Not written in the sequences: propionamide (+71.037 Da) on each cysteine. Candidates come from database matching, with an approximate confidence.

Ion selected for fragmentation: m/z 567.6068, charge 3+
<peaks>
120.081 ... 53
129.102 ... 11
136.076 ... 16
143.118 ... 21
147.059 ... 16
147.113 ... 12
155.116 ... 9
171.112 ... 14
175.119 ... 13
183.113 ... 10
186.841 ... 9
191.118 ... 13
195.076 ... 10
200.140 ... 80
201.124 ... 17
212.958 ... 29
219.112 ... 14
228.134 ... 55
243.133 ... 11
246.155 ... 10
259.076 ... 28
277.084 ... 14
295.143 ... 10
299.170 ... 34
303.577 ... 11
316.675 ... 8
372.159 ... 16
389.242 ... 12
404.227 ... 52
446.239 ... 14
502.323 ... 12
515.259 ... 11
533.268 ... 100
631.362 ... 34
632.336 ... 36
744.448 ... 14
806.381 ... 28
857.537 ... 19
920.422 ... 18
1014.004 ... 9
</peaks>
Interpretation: NIAFFSTNCVEGTAR
Reliability: confident
Modified residues: only the fixed ones
Theoretical neutral mass: 1699.7988 Da
Mass error: -0.1 ppm
Bond coverage: 10 of 14
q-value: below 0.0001
Protein match: Sodium/potassium-transporting ATPase subunit alpha-1 (ATP1A1, Q08DA1)
Taxon: Bos taurus
Observed mass: 1699.799 Da
Order taken from the database: N1-I2, F5-T7, G12-T13
Marked peaks:
120.081 → immonium F
175.119 → y1
191.118 → internal AF-CO
200.140 → a2
219.112 → internal AF
228.134 → b2
246.155 → y2
295.143 → internal FF
299.170 → b3
316.675 → y6²⁺
404.227 → y4
446.239 → b4
515.259 → y5-H2O
533.268 → y5
632.336 → y6
806.381 → y7
920.422 → y8

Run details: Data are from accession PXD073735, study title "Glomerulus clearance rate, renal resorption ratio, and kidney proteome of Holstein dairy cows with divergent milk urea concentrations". In terms of species, the sample is from Bos taurus. Sample details: strain: German Holstein; material: kidney cortex and medulla; medium: total mixed ration, 15% crude protein. Proteins were subjected to digestion with trypsin. Spectrometer: Q Exactive HF.